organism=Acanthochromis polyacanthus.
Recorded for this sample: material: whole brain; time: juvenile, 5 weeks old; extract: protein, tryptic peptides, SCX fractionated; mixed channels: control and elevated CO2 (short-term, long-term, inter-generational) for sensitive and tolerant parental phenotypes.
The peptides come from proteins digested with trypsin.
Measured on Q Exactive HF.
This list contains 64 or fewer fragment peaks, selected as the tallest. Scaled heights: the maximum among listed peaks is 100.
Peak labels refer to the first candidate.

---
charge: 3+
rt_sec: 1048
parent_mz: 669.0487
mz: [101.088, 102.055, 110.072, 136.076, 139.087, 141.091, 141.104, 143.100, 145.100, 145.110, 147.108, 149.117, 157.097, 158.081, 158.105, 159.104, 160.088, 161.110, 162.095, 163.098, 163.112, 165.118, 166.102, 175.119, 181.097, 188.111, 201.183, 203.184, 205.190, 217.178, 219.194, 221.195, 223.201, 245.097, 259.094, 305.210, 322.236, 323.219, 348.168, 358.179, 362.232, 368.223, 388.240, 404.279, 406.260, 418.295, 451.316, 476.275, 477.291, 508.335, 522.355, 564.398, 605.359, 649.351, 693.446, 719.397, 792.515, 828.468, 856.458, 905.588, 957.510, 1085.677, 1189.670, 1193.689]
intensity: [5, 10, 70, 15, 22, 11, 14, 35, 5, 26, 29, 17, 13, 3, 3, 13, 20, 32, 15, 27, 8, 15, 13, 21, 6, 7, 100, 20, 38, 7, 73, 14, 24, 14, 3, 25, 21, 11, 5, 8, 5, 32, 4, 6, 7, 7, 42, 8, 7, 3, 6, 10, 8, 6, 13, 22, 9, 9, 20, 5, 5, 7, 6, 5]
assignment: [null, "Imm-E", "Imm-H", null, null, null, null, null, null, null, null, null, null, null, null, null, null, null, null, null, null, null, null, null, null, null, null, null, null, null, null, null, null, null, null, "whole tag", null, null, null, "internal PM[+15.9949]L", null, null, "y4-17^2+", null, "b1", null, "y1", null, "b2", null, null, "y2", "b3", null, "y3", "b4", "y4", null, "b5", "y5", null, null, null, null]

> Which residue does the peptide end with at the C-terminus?
It is lysine (K).

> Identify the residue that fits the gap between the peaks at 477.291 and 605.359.
The spacing comes out at 128.068. That corresponds to glutamine (Q), residue mass 128.059.

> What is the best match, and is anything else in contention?
[+304.2054]-TAQNHPM[+15.9949]LVELK[+304.2054] (99%)

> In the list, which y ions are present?
y1, y2, y3, y4 and y5.

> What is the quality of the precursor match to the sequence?
That is an error of -2.2 ppm, since the calculated m/z is 669.0502.

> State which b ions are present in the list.
b1, b2, b3, b4 and b5.